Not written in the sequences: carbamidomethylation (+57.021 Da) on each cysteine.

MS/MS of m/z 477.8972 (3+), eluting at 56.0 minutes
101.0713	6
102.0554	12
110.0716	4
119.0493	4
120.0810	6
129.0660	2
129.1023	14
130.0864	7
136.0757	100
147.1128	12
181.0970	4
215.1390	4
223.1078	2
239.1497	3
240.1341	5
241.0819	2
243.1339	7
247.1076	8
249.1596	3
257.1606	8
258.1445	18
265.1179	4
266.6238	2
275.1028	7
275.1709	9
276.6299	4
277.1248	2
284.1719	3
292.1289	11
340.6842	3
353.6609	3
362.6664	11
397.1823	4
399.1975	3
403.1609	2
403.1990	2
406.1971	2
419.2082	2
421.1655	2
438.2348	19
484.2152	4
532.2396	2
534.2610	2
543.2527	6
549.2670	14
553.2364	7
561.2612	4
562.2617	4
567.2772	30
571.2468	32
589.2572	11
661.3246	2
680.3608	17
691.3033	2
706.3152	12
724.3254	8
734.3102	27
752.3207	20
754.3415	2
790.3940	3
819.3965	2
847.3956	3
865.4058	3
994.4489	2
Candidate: EERSSYLEYQK (confidence 0.99)
PTMs: none
Calculated mass: 1430.6678 Da
Error: +1.4 ppm
Explained intensity: 75%
Bonds covered: 6 of 10
Protein match: Structural maintenance of chromosomes protein 2 (SMC2, O95347)
Position in protein: 212-222
Species: Homo sapiens
Observed mass: 1430.670 Da
Order not fixed by the main ion series: E1-S5
Peak annotations: 147.11 -> y1, 275.17 -> y2, 438.23 -> y3, 567.28 -> y4, 680.36 -> y5, 340.68 -> y5(2+), 589.26 -> b5, 752.32 -> b6, 865.41 -> b7, 994.45 -> b8, 129.10 -> y1-H2O, 130.09 -> y1-NH3, 257.16 -> y2-H2O, 258.14 -> y2-NH3, 549.27 -> y4-H2O, 241.08 -> b2-H2O, 397.18 -> b3-H2O, 484.22 -> b4-H2O, 571.25 -> b5-H2O, 734.31 -> b6-H2O, 847.40 -> b7-H2O, 102.06 -> a1, 561.26 -> a5, 724.33 -> a6, 215.14 -> int(LE-CO), 243.13 -> int(LE), 292.13 -> int(YQ), 406.20 -> int(YLE), 101.07 -> imm. Q, 136.08 -> imm. Y

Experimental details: Organism of origin: Homo sapiens. Sample conditions: material: colorectal tissue, microdissected cells (FFPE); clinical group: adenoma. Digested with trypsin. MS/MS fragmentation: HCD.